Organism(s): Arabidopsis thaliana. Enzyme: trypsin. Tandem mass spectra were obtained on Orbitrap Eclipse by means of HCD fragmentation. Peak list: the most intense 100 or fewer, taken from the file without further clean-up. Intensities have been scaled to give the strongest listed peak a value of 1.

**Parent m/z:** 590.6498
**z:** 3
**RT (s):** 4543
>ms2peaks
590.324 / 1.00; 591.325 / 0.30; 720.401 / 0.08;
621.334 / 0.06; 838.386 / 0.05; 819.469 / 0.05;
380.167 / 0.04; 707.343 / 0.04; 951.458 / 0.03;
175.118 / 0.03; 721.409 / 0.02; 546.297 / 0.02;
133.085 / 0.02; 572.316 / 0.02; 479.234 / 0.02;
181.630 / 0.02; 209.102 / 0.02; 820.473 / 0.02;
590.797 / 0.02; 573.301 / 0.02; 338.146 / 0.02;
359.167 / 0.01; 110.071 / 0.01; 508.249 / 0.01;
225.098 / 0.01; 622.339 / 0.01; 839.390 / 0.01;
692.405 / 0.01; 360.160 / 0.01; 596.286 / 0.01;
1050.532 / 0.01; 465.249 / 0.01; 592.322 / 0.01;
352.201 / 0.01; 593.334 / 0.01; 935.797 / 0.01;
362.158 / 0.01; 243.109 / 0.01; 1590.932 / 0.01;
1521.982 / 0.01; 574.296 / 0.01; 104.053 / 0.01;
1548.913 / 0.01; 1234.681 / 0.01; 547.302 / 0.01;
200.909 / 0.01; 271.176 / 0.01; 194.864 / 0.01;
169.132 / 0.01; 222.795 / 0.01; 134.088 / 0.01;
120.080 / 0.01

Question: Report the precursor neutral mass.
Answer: 1768.928 Da, obtained as 3 × (m/z − 1.00728).

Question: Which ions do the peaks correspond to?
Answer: 243.109 = y2 +SH, 380.167 = y3 +H, 479.234 = y4 +V, 592.322 = y5 +I, 707.343 = y6 +D, 838.386 = y7 +M, 951.458 = y8 +L, 1050.532 = y9 +V, 209.102 = b2 +AH, 338.146 = b3 +E, 508.249 = b5 +LG, 621.334 = b6 +L, 720.401 = b7 +V, 819.469 = b8 +V, 225.098 = y2-H2O, 362.158 = y3-H2O, 593.334 = a6, 692.405 = a7, 360.160 = LMD internal, 104.053 = imm M, 110.071 = imm H, 622.339 = b6 isotope, 721.409 = b7 isotope, 820.473 = b8 isotope, 839.390 = y7 isotope

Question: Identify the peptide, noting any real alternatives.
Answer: {"AHELGLVVLMDIVHSH": "99%"}

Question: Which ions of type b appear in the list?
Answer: b2, b3, b5, b6, b7 and b8.